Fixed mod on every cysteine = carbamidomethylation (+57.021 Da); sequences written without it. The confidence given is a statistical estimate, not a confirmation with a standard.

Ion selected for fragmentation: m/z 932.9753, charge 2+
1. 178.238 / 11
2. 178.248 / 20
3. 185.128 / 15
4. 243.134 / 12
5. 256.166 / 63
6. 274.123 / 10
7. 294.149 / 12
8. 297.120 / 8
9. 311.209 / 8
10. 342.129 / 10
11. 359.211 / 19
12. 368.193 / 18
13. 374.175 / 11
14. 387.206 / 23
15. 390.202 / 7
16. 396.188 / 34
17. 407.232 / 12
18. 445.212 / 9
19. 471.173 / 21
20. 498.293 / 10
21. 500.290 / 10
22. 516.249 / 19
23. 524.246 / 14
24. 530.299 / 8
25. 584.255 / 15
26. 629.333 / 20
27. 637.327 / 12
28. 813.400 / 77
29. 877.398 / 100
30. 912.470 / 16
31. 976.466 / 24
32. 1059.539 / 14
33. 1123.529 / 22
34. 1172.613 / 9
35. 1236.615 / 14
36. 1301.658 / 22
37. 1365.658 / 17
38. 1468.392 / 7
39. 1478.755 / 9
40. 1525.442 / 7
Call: IAAMIELFVPEDELM(ox)K
Assignment confidence: very high, 99%
Modifications: oxidation on M15
Elemental formula: C84H137N17O26S2
Intensity explained: 77%
Bonds covered: 10 of 15
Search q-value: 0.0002
Protein match: Adenylate kinase (adk, A0A0H5B5V6)
Position in protein: 109-124
Precursor neutral mass: 1863.936 Da
Identified fragments:
1. 178.238 / 11 "none"
2. 178.248 / 20 "none"
3. 185.128 / 15 "b2"
4. 243.134 / 12 "IE internal"
5. 256.166 / 63 "b3"
6. 274.123 / 10 "AAM internal"
7. 294.149 / 12 "y2"
8. 297.120 / 8 "none"
9. 311.209 / 8 "none"
10. 342.129 / 10 "PED internal"
11. 359.211 / 19 "a4"
12. 368.193 / 18 "none"
13. 374.175 / 11 "MIE internal"
14. 387.206 / 23 "b4"
15. 390.202 / 7 "y3-NH3"
16. 396.188 / 34 "none"
17. 407.232 / 12 "y3"
18. 445.212 / 9 "AMIE internal"
19. 471.173 / 21 "PEDE internal"
20. 498.293 / 10 "none"
21. 500.290 / 10 "b5"
22. 516.249 / 19 "none"
23. 524.246 / 14 "none"
24. 530.299 / 8 "none"
25. 584.255 / 15 "PEDEL internal"
26. 629.333 / 20 "b6"
27. 637.327 / 12 "none"
28. 813.400 / 77 "y7-CH4SO"
29. 877.398 / 100 "y7"
30. 912.470 / 16 "y8-CH4SO"
31. 976.466 / 24 "y8"
32. 1059.539 / 14 "y9-CH4SO"
33. 1123.529 / 22 "y9"
34. 1172.613 / 9 "y10-CH4SO"
35. 1236.615 / 14 "y10"
36. 1301.658 / 22 "y11-CH4SO"
37. 1365.658 / 17 "y11"
38. 1468.392 / 7 "none"
39. 1478.755 / 9 "y12"
40. 1525.442 / 7 "none"

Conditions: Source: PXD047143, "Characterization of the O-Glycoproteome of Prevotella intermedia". Taxon: Prevotella intermedia ATCC 25611 = DSM 20706. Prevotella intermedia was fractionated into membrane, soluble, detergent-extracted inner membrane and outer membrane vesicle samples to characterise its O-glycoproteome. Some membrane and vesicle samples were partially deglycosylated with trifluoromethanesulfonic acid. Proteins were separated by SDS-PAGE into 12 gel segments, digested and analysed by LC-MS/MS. Recorded for this sample: strain: ATCC 25611. Protein digestion was performed with trypsin. Peptides were fragmented with HCD and the spectra were recorded on Orbitrap Fusion Lumos.